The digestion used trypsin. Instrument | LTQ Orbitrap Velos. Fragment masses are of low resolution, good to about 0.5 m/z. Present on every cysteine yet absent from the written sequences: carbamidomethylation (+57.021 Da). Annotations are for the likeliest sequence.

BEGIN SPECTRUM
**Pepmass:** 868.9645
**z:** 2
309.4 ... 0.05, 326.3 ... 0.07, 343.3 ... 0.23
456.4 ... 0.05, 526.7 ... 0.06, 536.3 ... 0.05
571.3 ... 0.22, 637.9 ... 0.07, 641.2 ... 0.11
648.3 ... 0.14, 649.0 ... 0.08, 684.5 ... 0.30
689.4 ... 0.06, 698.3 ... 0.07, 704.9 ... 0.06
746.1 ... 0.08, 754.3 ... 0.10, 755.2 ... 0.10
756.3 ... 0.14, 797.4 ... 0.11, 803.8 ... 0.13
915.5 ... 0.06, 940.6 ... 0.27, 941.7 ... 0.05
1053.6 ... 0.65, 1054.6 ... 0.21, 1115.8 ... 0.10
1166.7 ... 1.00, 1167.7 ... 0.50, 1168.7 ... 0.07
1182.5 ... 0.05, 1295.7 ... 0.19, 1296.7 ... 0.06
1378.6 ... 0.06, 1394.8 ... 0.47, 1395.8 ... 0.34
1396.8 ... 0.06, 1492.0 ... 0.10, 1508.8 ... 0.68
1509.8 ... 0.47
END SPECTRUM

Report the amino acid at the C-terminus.
Leucine or isoleucine, written L/I.

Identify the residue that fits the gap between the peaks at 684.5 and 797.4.
Here the gap is 112.9, a match for leucine or isoleucine (L/I) with its residue mass of 113.1.

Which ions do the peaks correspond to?
* 343.3 = y3+
* 571.3 = y5+
* 684.5 = y6+
* 797.4 = y7+
* 641.2 = b5+
* 756.3 = b6+
* 940.6 = b8+
* 1053.6 = b9+
* 1166.7 = b10+
* 1295.7 = b11+
* 648.3 = b11++
* 1394.8 = b12+
* 1508.8 = b13+
* 755.2 = b13++
* 326.3 = y3-NH3+
* 746.1 = b13-H2O++
* 803.8 = b14++ or y14-H2O++
* 941.7 = b8+ 13C
* 1054.6 = b9+ 13C
* 1167.7 = b10+ 13C
* 1296.7 = b11+ 13C
* 1395.8 = b12+ 13C
* 1509.8 = b13+ 13C

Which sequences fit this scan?
LFQDHDLALLEVNPL
Reliability: very strong

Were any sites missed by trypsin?
Zero missed sites.

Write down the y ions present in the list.
y3, y5, y6 and y7.

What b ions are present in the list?
b5, b6, b8, b9, b10, b11, b12 and b13.

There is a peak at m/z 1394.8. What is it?
m/z 1394.8: b12+, the first 12 residues (LFQDHDLALLEV), charge 1+.